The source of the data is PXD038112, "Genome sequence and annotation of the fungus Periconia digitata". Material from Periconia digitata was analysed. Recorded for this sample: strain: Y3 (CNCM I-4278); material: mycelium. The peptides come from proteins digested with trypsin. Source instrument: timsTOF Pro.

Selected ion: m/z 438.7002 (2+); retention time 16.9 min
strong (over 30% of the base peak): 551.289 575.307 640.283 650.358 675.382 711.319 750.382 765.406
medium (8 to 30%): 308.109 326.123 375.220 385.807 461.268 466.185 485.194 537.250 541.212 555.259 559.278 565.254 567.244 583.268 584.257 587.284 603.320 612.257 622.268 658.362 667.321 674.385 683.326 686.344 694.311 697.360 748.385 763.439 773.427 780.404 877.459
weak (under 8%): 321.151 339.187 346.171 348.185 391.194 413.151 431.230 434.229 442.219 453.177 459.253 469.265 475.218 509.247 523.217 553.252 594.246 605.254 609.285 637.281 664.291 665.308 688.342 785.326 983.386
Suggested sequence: GMHSAVGAF
Confidence: high, 98%
Runners-up: -
Modified residues: none
Formula: C38H57N11O11S
Calculated monoisotopic mass: 875.3960 Da
Error: -11.5 ppm
Backbone bonds with an ion: 5 of 8
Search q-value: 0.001
Protein: Dynein light chain (PDIGIT_LOCUS11806, A0A9W4XNR5)
Protein positions: 95-103
Marked peaks:
| m/z | ion |
|---|---|
| 551.289 | y6 |
| 688.342 | y7 |
| 326.123 | b3 |
| 583.268 | b6 |
| 640.283 | b7 |
| 711.319 | b8 |
| 466.185 | b5-H2O |
| 565.254 | b6-H2O |
| 622.268 | b7-H2O |
| 683.326 | a8 |